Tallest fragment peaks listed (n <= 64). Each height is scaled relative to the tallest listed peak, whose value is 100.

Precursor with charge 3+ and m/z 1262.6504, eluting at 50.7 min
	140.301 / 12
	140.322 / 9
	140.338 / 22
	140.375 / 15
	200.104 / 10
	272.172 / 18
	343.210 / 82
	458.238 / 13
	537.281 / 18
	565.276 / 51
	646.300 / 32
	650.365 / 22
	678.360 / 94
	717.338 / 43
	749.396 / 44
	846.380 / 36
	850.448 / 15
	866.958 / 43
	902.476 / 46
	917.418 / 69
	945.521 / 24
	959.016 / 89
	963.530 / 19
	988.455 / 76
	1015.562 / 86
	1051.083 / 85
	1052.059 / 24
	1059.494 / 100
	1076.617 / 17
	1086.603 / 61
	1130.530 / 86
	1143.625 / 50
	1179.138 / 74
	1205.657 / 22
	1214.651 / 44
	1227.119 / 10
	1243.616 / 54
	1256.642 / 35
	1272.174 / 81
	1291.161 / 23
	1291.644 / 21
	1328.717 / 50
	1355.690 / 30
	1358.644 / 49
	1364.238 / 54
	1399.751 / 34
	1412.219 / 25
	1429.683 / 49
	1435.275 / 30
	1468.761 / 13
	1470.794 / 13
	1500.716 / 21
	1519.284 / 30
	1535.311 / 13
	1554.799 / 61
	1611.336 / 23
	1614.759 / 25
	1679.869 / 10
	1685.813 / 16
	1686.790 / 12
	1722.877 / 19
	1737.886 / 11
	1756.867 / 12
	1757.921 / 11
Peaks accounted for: 272.172 is y(2) | 343.210 is y(3) | 458.238 is y(4) | 646.300 is y(6) | 717.338 is y(7) | 846.380 is y(8) | 917.418 is y(9) | 988.455 is y(10) | 1059.494 is y(11) | 1130.530 is y(12) | 1243.616 is y(13) | 1358.644 is y(14) | 1429.683 is y(15) | 1500.716 is y(16) | 1614.759 is y(17) | 1685.813 is y(18) | 1227.119 is y(25)^2 | 1291.161 is y(26)^2 | 1412.219 is y(28)^2 | 1468.761 is y(29)^2 | 1519.284 is y(30)^2 | 1554.799 is y(31)^2 | 1611.336 is y(32)^2 | 1679.869 is y(33)^2 | 200.104 is b(3) | 565.276 is b(6) | 678.360 is b(7) | 749.396 is b(8) | 850.448 is b(9) | 963.530 is b(10) | 1076.617 is b(11) | 1205.657 is b(12) | 866.958 is b(16)^2 | 902.476 is b(17)^2 | 959.016 is b(18)^2 | 1015.562 is b(19)^2 | 1051.083 is b(20)^2 | 1086.603 is b(21)^2 | 1143.625 is b(22)^2 | 1179.138 is b(23)^2 | 1214.651 is b(24)^2 | 1272.174 is b(25)^2 | 1328.717 is b(26)^2 | 1364.238 is b(27)^2 | 1399.751 is b(28)^2 | 1435.275 is b(29)^2 | 1470.794 is b(30)^2 | 1535.311 is b(31)^2 | 945.521 is b(10)-H2O | 537.281 is a(6) | 650.365 is a(7) | 1256.642 is prec-H2O^3
Assignment: AGALDHLATLLEQRQDAILAANAADLAAAAEAGMDAPR
Estimated confidence: high
Mods: none
Molecular formula: C160H265N49O55S
Precursor mass error: +3.4 ppm
Share of listed intensity explained: 92%
Bonds covered: 30 of 37
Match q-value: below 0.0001
Protein: Gamma-glutamyl phosphate reductase (proA, Q72AN9)
Position in protein: 30-67
Order not shown by the fragments: A1-A3, L4-D5, R14-D16, G33-M34, P37-R38

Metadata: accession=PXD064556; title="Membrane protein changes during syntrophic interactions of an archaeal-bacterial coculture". The study's record names Nitratidesulfovibrio vulgaris str. Hildenborough and Methanococcus maripaludis S2. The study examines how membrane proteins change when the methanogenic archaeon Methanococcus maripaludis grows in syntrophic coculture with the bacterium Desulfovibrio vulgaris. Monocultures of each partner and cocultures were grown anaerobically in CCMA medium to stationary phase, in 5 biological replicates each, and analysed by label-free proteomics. Experimental condition: material: whole cells; medium: CCMA medium, anaerobic, 37 °C; time: stationary phase. Protein cleavage by trypsin. Spectra from Orbitrap Exploris 480, fragmentation method HCD.